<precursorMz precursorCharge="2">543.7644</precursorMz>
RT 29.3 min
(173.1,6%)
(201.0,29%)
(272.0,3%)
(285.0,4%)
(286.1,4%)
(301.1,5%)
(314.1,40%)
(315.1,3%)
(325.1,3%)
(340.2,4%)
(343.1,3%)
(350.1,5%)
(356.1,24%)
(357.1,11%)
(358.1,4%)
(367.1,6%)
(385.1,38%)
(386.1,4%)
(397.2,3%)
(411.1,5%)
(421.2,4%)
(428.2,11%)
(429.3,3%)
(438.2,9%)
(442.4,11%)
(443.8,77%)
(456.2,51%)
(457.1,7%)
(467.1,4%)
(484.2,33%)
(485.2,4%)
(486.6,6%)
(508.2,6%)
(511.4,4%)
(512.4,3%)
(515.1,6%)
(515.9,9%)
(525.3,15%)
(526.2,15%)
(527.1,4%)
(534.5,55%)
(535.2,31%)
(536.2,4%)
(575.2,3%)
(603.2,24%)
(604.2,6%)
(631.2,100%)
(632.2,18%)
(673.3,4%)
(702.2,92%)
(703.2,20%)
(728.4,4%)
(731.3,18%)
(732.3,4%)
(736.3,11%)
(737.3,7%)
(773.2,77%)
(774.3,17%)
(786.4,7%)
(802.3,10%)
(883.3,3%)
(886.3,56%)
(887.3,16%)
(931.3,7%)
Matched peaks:
y2 +EH 285.0
y3 +A 356.1
y4 +Q 484.2
y5 +F 631.2
y6 +A 702.2
y7 +A 773.2
y8 +L 886.3
y8++ 443.8
y9++ +E 508.2
b2 +AE 201.0
b3 +L 314.1
b4 +A 385.1
b5 +A 456.2
b6 +F 603.2
b7 +Q 731.3
b8 +A 802.3
b9 +E 931.3
y4-NH3 467.1
b4-H2O 367.1
b5-H2O 438.2
a2 173.1
a6 575.2
precursor-H2O++ 534.5
b4 isotope 386.1
b5 isotope 457.1
y4 isotope 485.2
b6 isotope 604.2
y5 isotope 632.2
y6 isotope 703.2
b7 isotope 732.3
y7 isotope 774.3
y8 isotope 887.3
Assignment: AELAAFQAEH
Match confidence: almost certain, 99%
Calculated monoisotopic mass: 1085.5142 Da | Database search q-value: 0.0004 | Measured neutral mass: 1085.514 Da | Order not shown by the fragments: none

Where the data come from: Experimental condition: run type: standard; material: synthetic tryptic peptide pool. Instrument: Orbitrap Fusion ETD, CID. Fragment tolerance: 0.5 m/z. Source: synthetic peptides.